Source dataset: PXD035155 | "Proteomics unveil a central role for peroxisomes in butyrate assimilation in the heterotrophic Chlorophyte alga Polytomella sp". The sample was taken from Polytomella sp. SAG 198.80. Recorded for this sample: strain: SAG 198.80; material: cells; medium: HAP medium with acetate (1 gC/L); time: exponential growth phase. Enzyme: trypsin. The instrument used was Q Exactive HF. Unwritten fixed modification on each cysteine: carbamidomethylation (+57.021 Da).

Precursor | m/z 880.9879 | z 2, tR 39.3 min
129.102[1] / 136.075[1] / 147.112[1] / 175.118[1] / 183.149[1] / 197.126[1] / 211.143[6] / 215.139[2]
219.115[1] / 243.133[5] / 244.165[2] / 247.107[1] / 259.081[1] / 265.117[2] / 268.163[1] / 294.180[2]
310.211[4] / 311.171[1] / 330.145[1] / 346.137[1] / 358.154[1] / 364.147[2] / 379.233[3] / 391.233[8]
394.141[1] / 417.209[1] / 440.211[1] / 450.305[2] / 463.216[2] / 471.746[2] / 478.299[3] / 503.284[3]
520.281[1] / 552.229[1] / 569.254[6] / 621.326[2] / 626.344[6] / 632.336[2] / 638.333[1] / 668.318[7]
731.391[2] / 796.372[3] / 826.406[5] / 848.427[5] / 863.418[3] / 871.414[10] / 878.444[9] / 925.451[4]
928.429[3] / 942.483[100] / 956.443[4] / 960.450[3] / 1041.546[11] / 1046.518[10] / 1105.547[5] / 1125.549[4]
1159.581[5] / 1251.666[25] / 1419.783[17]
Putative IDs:
* ELVPAPLVPNVEEVQK (confidence 0.99)
Modifications: none | Chemical formula: C80H133N19O25 | Calculated monoisotopic mass: 1759.9720 Da | Mass error: -6.1 ppm | Matched intensity: 59% | Cleavages seen: 8 of 15 | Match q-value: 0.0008 | Measured neutral mass: 1759.961 Da
Fragment matches: y1-H2O (129.102), y1 (147.112), int PL-CO (183.149), int VP (197.126), int PL (211.143), a2 (215.139), b2 (243.133), int VPA (268.163), int LVP (310.211), int VPN (311.171), int PAPL (379.233), int PNVE (440.211), y8++ (471.746), int PAPLV (478.299), y4 (503.284), int PNVEE (569.254), y11++ (626.344), int PNVEEV (668.318), y6 (731.391), y8-NH3 (925.451), y8 (942.483), y9 (1041.546), y13 (1419.783)